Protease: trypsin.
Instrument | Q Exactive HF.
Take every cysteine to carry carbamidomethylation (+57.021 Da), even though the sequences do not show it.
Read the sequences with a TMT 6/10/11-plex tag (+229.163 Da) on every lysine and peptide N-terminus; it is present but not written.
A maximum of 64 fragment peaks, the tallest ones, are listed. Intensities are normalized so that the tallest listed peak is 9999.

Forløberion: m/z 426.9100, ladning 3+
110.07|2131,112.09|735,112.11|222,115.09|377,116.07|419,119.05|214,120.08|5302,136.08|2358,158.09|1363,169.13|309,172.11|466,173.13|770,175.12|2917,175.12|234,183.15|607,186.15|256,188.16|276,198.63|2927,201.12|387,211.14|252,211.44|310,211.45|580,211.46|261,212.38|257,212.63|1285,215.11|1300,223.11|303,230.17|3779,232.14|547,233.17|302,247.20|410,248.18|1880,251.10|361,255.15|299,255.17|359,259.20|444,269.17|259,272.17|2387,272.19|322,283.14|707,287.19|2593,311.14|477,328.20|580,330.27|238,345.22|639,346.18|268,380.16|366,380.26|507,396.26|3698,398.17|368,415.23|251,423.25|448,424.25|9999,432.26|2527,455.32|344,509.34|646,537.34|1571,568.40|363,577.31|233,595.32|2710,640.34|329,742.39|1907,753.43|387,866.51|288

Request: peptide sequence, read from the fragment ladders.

The precursor appears at m/z 426.9100 with charge 3+; its neutral mass is 1277.708 Da.

For the y series, read from the C-terminus and start from water plus a proton (19.018):
y1 175.12: +156.10 = R
y2 232.14: +57.02 = G
y3 345.22: +113.08 = L/I
y4 432.26: +87.04 = S
y5 595.32: +163.06 = Y
y6 742.39: +147.07 = F
Whole peptide (MH+) minus the last y ion: 536.33 = a gap of unknown composition

The b series goes from the N-terminus, and its starting value is a proton (1.007):
b1 287.19: +286.18 = G with the terminal +229.16
b2 424.25: +137.06 = H
b3 537.34: +113.09 = L/I

GHIFYSLGR matches; calculated mass 1277.708 Da. The masses do not tell L from I, so that choice is not read from the ladders.

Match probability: 99%
Fragment annotation:
110.07 Imm-H
112.09 Imm-R-NH3
120.08 Imm-F
136.08 Imm-Y
158.09 y1-NH3
173.13 SL-CO internal
175.12 y1
201.12 SL internal
212.63 b2^2
215.11 y2-NH3
223.11 YS-CO internal
230.17 intact tag
232.14 y2
251.10 YS internal
259.20 a1
269.17 b3^2
283.14 FY-CO internal
287.19 b1
311.14 FY internal
328.20 y3-NH3
345.22 y3
380.16 FYS-H2O internal
396.26 a2
398.17 FYS internal
415.23 y4-NH3
424.25 b2
432.26 y4
509.34 a3
537.34 b3
577.31 y5-H2O
595.32 y5
742.39 y6